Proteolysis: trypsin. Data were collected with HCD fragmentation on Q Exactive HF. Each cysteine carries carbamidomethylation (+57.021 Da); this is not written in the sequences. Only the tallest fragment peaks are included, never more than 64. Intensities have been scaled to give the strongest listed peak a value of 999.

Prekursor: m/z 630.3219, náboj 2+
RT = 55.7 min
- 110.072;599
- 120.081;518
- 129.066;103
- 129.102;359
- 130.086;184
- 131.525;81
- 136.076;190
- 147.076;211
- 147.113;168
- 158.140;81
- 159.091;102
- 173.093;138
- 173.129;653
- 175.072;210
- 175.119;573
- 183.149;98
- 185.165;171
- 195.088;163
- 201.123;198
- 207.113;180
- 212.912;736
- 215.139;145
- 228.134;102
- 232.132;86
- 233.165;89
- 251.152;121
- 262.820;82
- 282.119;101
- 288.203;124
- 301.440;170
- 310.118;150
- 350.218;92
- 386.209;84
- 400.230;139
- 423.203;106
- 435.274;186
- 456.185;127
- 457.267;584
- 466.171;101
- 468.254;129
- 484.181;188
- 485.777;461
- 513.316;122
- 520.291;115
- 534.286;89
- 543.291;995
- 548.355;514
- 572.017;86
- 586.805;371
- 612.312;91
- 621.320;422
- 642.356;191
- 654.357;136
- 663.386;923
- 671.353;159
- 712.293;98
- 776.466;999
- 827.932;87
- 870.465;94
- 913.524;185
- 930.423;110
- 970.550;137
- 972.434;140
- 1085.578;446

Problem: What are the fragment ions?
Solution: y1 = 175.119 | y2 = 288.203 | y3 = 435.274 | y4 = 548.355 | y5 = 663.386 | y6 = 776.466 | y7 = 913.524 | y7(2+) = 457.267 | y8 = 970.550 | y8(2+) = 485.777 | y9 = 1085.578 | y9(2+) = 543.291 | y10(2+) = 586.805 | b2 = 175.072 | b5 = 484.181 | b7 = 712.293 | b9 = 972.434 | y9-H2O(2+) = 534.286 | b5-H2O = 466.171 | a2 = 147.076 | a5 = 456.185 | parent-H2O(2+) = 621.320 | internal-GH = 195.088 | internal-HL = 251.152 | internal-N[Deamidated]GH = 310.118 | internal-N[Deamidated]GHL = 423.203 | immonium H = 110.072 | immonium F = 120.081

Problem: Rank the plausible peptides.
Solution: SSN[Deamidated]GHLDLFLR, probability 0.99

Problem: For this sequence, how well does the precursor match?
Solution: The calculated value is m/z 630.3226, and the resulting error is -1.1 ppm.

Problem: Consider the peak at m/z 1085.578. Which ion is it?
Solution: mz=1085.578; ion=y9; description=the last 9 residues (NGHLDLFLR), charge 1+

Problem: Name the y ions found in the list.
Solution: y1, y2, y3, y4, y5, y6, y7, y8, y9 and y10.

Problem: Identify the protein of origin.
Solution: Uncharacterized protein isoform X1 (LOC110438442, A0AC58JCG3), residues 777 to 787; number of other genes with the same peptide: 51.